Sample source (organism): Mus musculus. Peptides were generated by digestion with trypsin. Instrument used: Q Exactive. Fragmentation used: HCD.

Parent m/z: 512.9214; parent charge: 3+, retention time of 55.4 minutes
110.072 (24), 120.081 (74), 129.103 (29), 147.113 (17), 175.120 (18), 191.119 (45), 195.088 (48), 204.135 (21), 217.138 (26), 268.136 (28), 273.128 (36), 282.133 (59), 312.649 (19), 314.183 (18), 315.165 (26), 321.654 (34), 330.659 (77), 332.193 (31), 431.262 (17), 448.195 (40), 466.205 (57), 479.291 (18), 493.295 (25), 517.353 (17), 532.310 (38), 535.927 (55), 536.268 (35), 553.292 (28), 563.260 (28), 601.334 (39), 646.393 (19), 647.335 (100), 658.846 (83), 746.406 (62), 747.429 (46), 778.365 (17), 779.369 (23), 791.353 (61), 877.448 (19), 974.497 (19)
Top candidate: GHPSSPPMVDTVQGK - 99%
Formula: C65H105N19O22S | Precursor mass error: +1.4 ppm | Intensity explained: 58% | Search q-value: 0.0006 | Specificity: one end was not made by the enzyme
Fragment assignments:
110.072 24 imm H
120.081 74 n/a
129.103 29 y1-H2O
147.113 17 y1
175.120 18 n/a
191.119 45 n/a
195.088 48 b2
204.135 21 y2
217.138 26 n/a
268.136 28 n/a
273.128 36 b6-H2O²⁺
282.133 59 b6²⁺
312.649 19 n/a
314.183 18 y3-H2O
315.165 26 y3-NH3
321.654 34 b7-H2O²⁺
330.659 77 b7²⁺
332.193 31 y3
431.262 17 y4
448.195 40 b5-H2O
466.205 57 b5
479.291 18 n/a
493.295 25 n/a
517.353 17 n/a
532.310 38 y5
535.927 55 n/a
536.268 35 n/a
553.292 28 n/a
563.260 28 b6
601.334 39 n/a
646.393 19 n/a
647.335 100 y6
658.846 83 n/a
746.406 62 y7
747.429 46 n/a
778.365 17 n/a
779.369 23 n/a
791.353 61 b8
877.448 19 y8
974.497 19 y9